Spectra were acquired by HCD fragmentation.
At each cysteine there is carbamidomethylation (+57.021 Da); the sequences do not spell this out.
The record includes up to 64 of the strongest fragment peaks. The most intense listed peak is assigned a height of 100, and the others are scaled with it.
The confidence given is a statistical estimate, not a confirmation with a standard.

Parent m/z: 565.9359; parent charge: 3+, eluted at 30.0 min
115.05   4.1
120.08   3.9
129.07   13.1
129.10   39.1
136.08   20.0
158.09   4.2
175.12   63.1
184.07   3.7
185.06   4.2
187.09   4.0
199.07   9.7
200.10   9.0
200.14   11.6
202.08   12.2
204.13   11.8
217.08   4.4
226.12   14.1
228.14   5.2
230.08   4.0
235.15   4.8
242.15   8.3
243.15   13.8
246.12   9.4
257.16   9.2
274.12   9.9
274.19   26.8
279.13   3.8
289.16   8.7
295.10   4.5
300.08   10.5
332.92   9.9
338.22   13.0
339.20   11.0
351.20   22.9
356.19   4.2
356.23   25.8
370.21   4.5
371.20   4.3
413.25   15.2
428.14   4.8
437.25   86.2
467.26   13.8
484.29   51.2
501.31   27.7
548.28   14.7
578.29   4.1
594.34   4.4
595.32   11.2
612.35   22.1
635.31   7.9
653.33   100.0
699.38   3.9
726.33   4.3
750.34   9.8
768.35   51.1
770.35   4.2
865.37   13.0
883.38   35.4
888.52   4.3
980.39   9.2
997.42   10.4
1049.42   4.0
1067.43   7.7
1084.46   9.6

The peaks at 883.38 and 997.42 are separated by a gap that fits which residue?
Here the gap is 114.04, a match for asparagine (N) with its residue mass of 114.04.

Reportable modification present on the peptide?
Nope.

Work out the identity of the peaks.
129.07 (internal GA), 136.08 (imm Y), 158.09 (y1-NH3), 175.12 (y1), 184.07 (internal SN-H2O), 199.07 (internal SE-H2O), 200.10 (internal AQ), 200.14 (internal NI-CO), 202.08 (internal SN), 217.08 (internal SE), 226.12 (b2-NH3), 228.14 (internal NI), 230.08 (internal ND), 242.15 (internal IGA), 243.15 (b2), 257.16 (y2-NH3), 274.19 (y2), 338.22 (b3-H2O), 339.20 (b3-NH3), 356.19 (internal NIGA), 356.23 (b3), 370.21 (internal IGAQ), 413.25 (b4), 437.25 (y3), 467.26 (b5-NH3), 484.29 (b5), 548.28 (y4-H2O), 594.34 (b6-H2O), 595.32 (b6-NH3), 612.35 (b6), 635.31 (y5-H2O), 653.33 (y5), 699.38 (b7), 750.34 (y6-H2O), 768.35 (y6), 865.37 (y7-H2O), 883.38 (y7), 980.39 (y8-NH3), 997.42 (y8), 1067.43 (y9-NH3), 1084.46 (y9)

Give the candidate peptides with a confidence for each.
KNIGAQSNDDSEYVR 99%

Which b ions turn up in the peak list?
b2, b3, b4, b5, b6 and b7.

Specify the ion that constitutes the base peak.
Ion: y5. m/z: 653.33. Corresponds to the last 5 residues (SEYVR), charge 1+.